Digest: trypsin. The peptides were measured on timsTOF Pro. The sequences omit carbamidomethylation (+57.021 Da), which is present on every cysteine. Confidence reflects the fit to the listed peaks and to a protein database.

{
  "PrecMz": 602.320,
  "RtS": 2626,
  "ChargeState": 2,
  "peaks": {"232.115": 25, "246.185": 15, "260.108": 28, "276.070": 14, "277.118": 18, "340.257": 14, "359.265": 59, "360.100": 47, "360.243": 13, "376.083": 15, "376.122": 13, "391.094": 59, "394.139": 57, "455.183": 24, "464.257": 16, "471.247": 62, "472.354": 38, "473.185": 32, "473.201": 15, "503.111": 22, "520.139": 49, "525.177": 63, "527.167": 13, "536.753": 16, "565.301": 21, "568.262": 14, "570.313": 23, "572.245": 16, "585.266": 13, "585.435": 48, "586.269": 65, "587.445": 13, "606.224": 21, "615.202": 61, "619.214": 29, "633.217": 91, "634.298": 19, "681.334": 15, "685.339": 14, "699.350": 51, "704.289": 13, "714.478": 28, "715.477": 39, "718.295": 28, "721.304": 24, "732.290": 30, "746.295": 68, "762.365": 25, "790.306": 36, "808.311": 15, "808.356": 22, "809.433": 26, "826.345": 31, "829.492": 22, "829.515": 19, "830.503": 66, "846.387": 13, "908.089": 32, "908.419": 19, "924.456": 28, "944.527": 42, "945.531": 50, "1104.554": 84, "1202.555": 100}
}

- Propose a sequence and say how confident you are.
  VCDDELILVK
Match confidence: very high

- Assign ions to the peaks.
  m/z 1104.554: y9
m/z 471.247: internal DELI
m/z 391.094: internal CDD
m/z 359.265: y3
m/z 945.531: y8 M+1
m/z 520.139: internal CDDE
m/z 585.435: y5
m/z 944.527: y8
m/z 472.354: y4
m/z 732.290: b6
m/z 619.214: b5
m/z 260.108: b2
m/z 714.478: y6
m/z 232.115: a2
m/z 829.492: y7
m/z 464.257: y8-NH3^2
m/z 246.185: y2
m/z 704.289: a6

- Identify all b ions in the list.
  b2, b5 and b6.